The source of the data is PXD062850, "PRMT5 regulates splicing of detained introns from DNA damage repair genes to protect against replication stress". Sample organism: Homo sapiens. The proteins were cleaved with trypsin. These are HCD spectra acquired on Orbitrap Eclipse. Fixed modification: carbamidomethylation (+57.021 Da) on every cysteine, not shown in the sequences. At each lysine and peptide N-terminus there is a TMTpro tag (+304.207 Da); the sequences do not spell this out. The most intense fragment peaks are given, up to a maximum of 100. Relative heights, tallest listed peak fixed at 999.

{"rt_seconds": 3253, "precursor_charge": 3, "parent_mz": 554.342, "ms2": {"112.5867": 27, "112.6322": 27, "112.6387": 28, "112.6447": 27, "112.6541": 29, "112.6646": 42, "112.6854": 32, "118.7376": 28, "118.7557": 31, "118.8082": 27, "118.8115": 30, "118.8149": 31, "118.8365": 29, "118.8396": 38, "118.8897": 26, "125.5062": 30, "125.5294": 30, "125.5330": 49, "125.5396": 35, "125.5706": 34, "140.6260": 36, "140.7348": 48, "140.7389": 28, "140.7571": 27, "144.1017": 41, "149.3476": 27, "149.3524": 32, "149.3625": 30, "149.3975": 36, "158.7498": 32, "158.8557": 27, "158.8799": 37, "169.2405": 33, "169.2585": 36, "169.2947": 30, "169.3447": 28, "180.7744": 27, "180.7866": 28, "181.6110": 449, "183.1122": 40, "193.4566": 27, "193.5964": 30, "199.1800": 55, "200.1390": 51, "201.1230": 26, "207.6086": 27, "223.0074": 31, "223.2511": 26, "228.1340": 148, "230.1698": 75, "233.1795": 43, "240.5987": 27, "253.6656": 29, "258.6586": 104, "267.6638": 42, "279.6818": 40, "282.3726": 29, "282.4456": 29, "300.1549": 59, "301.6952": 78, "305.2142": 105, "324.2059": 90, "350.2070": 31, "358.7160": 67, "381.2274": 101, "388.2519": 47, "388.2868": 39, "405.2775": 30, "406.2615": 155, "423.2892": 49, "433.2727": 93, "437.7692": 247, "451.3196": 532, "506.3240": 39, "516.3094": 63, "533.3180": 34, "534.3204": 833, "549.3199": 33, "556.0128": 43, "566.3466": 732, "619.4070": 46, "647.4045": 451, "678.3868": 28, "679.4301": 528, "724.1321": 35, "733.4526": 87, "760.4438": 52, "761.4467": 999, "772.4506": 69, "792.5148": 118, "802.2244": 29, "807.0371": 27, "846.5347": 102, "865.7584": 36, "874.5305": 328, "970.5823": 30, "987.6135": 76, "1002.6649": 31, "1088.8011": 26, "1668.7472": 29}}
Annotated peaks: cleaved tag (305.21), y3-NH3^2 (350.21), a1 (405.28), b1 (433.27), y1 (451.32), a2 (506.32), b2-H2O (516.31), b2 (534.32), a3 (619.41), b3 (647.40), a4 (733.45), b4 (761.45), a5 (846.53), b5 (874.53)
Top candidate: QTLNIAQHK
Match probability: 90%
Modified residues: only the fixed ones
Theoretical neutral mass: 1659.9917 Da
Backbone bonds with an ion: 6 of 8
Neutral mass: 1660.004 Da